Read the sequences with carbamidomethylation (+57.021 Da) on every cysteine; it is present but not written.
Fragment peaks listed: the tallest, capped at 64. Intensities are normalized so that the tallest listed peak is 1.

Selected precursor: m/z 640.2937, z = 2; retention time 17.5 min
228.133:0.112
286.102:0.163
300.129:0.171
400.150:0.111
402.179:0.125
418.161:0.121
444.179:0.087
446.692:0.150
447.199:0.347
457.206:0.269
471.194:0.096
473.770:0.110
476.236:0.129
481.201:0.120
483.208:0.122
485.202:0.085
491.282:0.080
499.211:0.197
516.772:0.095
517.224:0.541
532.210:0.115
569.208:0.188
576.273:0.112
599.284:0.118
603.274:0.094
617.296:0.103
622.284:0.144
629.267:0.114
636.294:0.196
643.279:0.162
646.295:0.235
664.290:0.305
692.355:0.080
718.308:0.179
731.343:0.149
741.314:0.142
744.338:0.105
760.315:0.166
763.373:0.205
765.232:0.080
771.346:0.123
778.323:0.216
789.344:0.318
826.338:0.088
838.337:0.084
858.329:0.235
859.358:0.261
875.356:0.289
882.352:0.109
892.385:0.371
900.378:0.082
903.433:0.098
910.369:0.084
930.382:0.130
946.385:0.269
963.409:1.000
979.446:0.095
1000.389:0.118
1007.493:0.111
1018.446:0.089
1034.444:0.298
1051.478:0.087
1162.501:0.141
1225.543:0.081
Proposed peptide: SSEGGVFNNAAQV (confidence 99%)
PTMs: none
Precursor mass error: -8.7 ppm
Share of listed intensity explained: 51%
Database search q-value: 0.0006
Stretches of unproven order: S1-G5
Explained peaks: 228.133 y2-H2O, 286.102 b3-H2O, 300.129 NNA internal, 400.150 b5-H2O, 418.161 b5, 447.199 FNNA internal, 499.211 b6-H2O, 517.224 b6, 599.284 y6-NH3, 636.294 a7, 646.295 b7-H2O, 664.290 b7, 760.315 b8-H2O, 763.373 y7, 778.323 b8, 875.356 b9-NH3, 892.385 b9, 946.385 b10-NH3, 963.409 b10, 1034.444 b11, 1162.501 b12

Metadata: Digestion: trypsin. Measurements were performed with timsTOF Pro as the instrument.